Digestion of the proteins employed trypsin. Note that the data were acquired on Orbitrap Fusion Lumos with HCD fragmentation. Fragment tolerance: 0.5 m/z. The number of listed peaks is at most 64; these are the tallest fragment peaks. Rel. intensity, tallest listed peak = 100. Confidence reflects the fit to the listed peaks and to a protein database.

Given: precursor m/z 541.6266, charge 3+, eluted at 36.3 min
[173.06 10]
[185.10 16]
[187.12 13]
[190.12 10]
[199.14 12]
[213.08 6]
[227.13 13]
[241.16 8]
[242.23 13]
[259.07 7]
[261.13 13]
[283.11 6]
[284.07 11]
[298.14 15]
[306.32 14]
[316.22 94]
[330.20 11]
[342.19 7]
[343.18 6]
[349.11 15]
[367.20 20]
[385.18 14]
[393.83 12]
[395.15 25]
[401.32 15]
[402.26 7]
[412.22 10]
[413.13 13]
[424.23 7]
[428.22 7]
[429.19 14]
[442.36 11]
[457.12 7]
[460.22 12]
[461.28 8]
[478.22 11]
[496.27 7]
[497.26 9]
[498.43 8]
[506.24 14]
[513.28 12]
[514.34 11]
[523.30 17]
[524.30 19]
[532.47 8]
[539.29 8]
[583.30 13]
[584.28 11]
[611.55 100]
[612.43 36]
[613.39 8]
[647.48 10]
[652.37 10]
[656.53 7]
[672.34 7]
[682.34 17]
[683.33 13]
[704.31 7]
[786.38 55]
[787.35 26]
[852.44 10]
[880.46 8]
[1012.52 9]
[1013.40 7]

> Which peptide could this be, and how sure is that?
[Gln->pyro-Glu]-QAFADRNPEPILLR (prob. 0.98)

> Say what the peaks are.
306.32: y5^2+, 330.20: b3, 393.83: b7^2+, 401.32: y3 or b4, 442.36: b8^2+, 611.55: y5, 612.43: y5 13C, 647.48: y11^2+, 672.34: b6, 786.38: b7, 787.35: b7 13C, 1012.52: b9, 1013.40: b9 13C

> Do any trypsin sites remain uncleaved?
1 in total, after R6.

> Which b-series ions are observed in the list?
b3, b6, b7, b8 and b9.

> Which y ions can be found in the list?
y5 and y11.

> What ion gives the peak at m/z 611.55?
It is y5 at m/z 611.55: the last 5 residues (PILLR), charge 1+.